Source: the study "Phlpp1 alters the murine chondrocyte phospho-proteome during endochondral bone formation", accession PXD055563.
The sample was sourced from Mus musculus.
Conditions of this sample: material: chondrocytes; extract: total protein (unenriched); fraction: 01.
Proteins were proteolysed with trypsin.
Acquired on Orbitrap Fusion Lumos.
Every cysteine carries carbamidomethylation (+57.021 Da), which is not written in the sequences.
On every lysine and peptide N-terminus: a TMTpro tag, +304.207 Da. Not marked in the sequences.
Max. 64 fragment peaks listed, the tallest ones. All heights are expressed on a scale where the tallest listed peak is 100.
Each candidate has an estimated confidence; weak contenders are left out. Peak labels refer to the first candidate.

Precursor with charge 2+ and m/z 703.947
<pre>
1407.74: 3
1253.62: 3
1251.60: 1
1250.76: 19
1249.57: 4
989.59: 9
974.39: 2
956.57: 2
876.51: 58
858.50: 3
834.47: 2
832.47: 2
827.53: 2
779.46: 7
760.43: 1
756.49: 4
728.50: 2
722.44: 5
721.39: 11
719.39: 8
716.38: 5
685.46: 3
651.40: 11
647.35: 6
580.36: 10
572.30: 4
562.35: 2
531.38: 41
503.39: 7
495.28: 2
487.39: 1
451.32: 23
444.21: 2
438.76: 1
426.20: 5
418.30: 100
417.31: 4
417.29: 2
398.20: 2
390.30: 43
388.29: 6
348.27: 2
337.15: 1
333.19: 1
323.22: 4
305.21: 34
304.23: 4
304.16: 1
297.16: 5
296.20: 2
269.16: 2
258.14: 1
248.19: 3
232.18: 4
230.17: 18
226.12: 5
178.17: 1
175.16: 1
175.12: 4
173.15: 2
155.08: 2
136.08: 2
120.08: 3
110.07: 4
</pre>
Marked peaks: 451.32 -> y1 +K, 580.36 -> y2 +E, 651.40 -> y3 +A, 722.44 -> y4 +A, 779.46 -> y5 +G, 876.51 -> y6 +P, 438.76 -> y6 2+, 989.59 -> y7 +I, 418.30 -> b1 +I, 531.38 -> b2 +I, 685.46 -> b4 +PG, 756.49 -> b5 +A, 827.53 -> b6 +A, 956.57 -> b7 +E, 562.35 -> y2-H2O, 858.50 -> y6-H2O, 390.30 -> a1, 503.39 -> a2, 728.50 -> a5, 155.08 -> internal PG, 226.12 -> internal PGA, 297.16 -> internal PGAA, 426.20 -> internal PGAAE, 305.21 -> intact tag
Match: IIPGAAEK
Confidence: 0.99
Modified residues: only the fixed ones
Formula: C52[13C]14H113N11[15N]4O17
Calculated mass: 1405.8790 Da
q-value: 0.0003
Protein match: Septin-2 (Septin2, P42208)
Position in protein: 67-74
Order not shown by the fragments: none